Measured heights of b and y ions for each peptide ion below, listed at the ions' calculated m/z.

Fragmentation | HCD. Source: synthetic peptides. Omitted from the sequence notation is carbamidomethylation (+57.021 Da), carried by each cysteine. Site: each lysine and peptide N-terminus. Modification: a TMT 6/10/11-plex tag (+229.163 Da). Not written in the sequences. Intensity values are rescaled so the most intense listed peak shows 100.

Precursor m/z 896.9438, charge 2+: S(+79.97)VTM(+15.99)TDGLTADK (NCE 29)
376.28 100 y1
397.17 21 b1
491.30 16 y2
496.24 4 b2
562.34 15 y3
663.39 21 y4
744.32 2 b4
776.47 4 y5
833.49 76 y6
948.52 17 y7
960.39 13 b6
1017.42 2 b7
1049.57 15 y8
1130.50 3 b8
1196.60 5 y9
1297.65 8 y10
1396.72 5 y11
1417.61 4 b11

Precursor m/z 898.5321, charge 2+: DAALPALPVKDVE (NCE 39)
345.20 52 b1
416.23 49 b2
458.27 2 y6²⁺
487.27 100 b3
600.36 57 b4
697.41 5 b5
717.96 2 b10²⁺
719.41 12 y4
768.45 17 b6
775.47 9 b11²⁺
818.48 2 y5
881.53 8 b7
915.53 33 y6
1028.62 5 y7
1099.66 2 y8
1196.71 14 y9
1309.79 1 y10
1451.87 1 y12

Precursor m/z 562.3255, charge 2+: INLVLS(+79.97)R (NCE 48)
175.12 21 y1
343.25 36 b1
457.30 100 b2
570.38 48 b3
669.45 10 b4

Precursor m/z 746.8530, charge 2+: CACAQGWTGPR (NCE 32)
175.12 62 y1
272.17 12 y2
329.19 29 y3
390.20 68 b1
430.24 18 y4
461.24 32 b2
616.32 10 y5
621.27 44 b3
673.34 29 y6
692.31 37 b4
801.40 25 y7
820.36 61 b5
872.44 27 y8
877.39 60 b6
1032.47 44 y9
1063.47 42 b7
1103.51 100 y10
1164.51 49 b8
1221.53 29 b9
1318.59 23 b10

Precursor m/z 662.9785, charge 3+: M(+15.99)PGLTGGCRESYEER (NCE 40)
175.12 100 y1
304.16 90 y2
377.21 18 b1
433.20 6 y3
484.73 3 y7²⁺
531.28 8 b3
564.74 1 y8²⁺
596.27 8 y4
621.76 19 y10²⁺
644.36 4 b4
672.29 6 y11²⁺
683.30 29 y5
728.83 4 y12²⁺
757.34 11 y13²⁺
777.87 3 b12²⁺
802.43 2 b6
805.86 83 y14²⁺
812.34 28 y6
842.39 2 b13²⁺

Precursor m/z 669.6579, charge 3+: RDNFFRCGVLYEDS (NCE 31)
106.05 35 y1
221.08 61 y2
251.15 26 b2²⁺
308.17 9 b3²⁺
350.12 9 y3
381.71 4 b4²⁺
386.27 4 b1
513.18 9 y4
533.29 9 b6²⁺
641.82 17 b8²⁺
691.35 48 b9²⁺
747.90 100 b10²⁺
762.41 9 b4
829.43 70 b11²⁺
893.95 74 b12²⁺
951.46 43 b13²⁺

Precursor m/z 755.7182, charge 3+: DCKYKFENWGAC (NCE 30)
179.05 100 y1
250.09 26 y2
307.11 11 y3
345.20 27 b1
431.75 7 b3²⁺
493.19 9 y4
505.23 2 b2
513.28 5 b4²⁺
607.23 4 y5
691.91 16 b5²⁺
765.44 11 b6²⁺
829.96 25 b7²⁺
862.49 2 b3
880.96 4 y10²⁺
886.98 35 b8²⁺
960.98 16 y11²⁺
980.02 10 b9²⁺
1008.53 30 b10²⁺
1025.55 1 b4
1044.05 26 b11²⁺

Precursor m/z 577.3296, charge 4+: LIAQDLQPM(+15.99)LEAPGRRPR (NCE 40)
175.12 4 y1
272.17 9 y2
343.25 32 b1
369.73 3 y6²⁺
405.25 14 y7²⁺
428.27 2 y3
432.57 4 y11³⁺
456.34 52 b2
469.77 4 y8²⁺
526.31 10 y9²⁺
527.38 39 b3
599.83 5 y10²⁺
648.35 13 y11²⁺
655.43 14 b4
711.40 1 b17³⁺
712.38 1 y12²⁺
738.45 2 y6
770.46 100 b5
809.49 1 y7
883.55 12 b6
1011.60 3 b7

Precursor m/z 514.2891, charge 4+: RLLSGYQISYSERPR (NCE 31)
175.12 18 y1
193.64 7 b1²⁺
214.64 31 y3²⁺
272.17 13 y2
279.16 4 y4²⁺
306.72 3 b3²⁺
378.75 9 b5²⁺
404.21 10 y6²⁺
428.27 3 y3
433.55 3 y10³⁺
447.73 23 y7²⁺
460.28 33 b6²⁺
504.27 36 y8²⁺
524.31 100 b7²⁺
557.32 3 y4
568.30 33 y9²⁺
580.85 36 b8²⁺
594.99 15 b13³⁺
624.37 36 b9²⁺
644.35 15 y5
649.83 13 y10²⁺
678.34 25 y11²⁺
705.90 7 b10²⁺
721.85 24 y12²⁺
778.40 6 y13²⁺
807.41 8 y6
813.94 14 b12²⁺
834.94 5 y14²⁺
894.44 8 y7
1047.61 5 b7

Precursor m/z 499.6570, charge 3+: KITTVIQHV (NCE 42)
255.15 26 y2
294.22 5 b1²⁺
350.76 5 b2²⁺
401.28 24 b3²⁺
451.81 100 b4²⁺
501.34 96 b5²⁺
557.88 30 b6²⁺
587.43 4 b1
621.91 8 b7²⁺
700.51 2 b2
801.56 2 b3
902.61 8 b4
1001.68 9 b5
1114.76 2 b6

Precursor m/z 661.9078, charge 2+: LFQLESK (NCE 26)
343.25 100 b1
376.28 17 y1
463.31 65 y2
490.32 46 b2
490.78 2 y6²⁺
592.35 46 y3
618.38 45 b3
705.43 45 y4
731.47 28 b4
833.49 37 y5
860.51 39 b5
947.54 8 b6
980.56 69 y6

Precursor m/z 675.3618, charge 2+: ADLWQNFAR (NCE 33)
175.12 53 y1
246.16 7 y2
301.21 26 b1
393.22 7 y3
416.23 100 b2
507.27 9 y4
529.32 41 b3
635.33 10 y5
715.40 31 b4
821.41 17 y6
843.46 25 b5
934.49 58 y7
957.50 25 b6
1049.52 18 y8
1104.57 10 b7
1175.60 10 b8